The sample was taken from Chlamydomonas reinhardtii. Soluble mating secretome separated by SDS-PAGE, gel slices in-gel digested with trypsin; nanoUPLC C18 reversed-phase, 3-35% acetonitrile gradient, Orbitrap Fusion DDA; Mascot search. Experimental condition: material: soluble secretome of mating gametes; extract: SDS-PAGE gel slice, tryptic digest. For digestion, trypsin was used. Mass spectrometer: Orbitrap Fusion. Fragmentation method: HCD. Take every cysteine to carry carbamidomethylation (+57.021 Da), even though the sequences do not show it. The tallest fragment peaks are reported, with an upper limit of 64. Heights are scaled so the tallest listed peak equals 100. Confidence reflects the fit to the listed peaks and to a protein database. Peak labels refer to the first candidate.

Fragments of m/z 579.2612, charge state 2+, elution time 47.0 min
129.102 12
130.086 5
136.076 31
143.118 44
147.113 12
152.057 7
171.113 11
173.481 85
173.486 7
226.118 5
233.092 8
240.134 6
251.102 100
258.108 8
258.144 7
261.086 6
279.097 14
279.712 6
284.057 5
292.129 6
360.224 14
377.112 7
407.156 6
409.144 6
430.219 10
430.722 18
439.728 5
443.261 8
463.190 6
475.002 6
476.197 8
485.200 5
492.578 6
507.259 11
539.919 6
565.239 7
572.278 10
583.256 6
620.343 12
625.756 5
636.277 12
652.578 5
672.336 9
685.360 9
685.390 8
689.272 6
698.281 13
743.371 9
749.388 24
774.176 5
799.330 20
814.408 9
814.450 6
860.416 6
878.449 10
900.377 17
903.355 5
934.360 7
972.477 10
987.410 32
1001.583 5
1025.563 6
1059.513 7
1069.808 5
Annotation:
147.113 → y1 +K
583.256 → y4 +CFE
698.281 → y5 +D
799.330 → y6 +T
900.377 → y7 +T
987.410 → y8 +S
171.113 → b2 +GL
258.144 → b3 +S
129.102 → y1-H2O
130.086 → y1-NH3
565.239 → y4-H2O
485.200 → y8-H2O(2+)
240.134 → b3-H2O
143.118 → a2
377.112 → int. TDC
Ranking:
1) GLSTTDCFEK (0.99)
PTMs: only the fixed ones | Molecular formula: C48H76N12O19S | Theoretical neutral mass: 1156.5070 Da | Precursor error: +0.7 ppm | Intensity explained: 26% | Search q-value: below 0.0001 | From protein: Thioredoxin domain-containing protein (CHLRE_13g585350v5, A0A2K3D0P5) | Residues: 199-208 | Measured neutral mass: 1156.508 Da | Residues whose order the peaks leave open: G1-L2, C7-E9
Probably mixed in: DYQELM[+15.9949]NVK [z=2] - b2 279.097, y3 360.224, b3 407.156, y4 507.259, y5 620.343, y6 749.388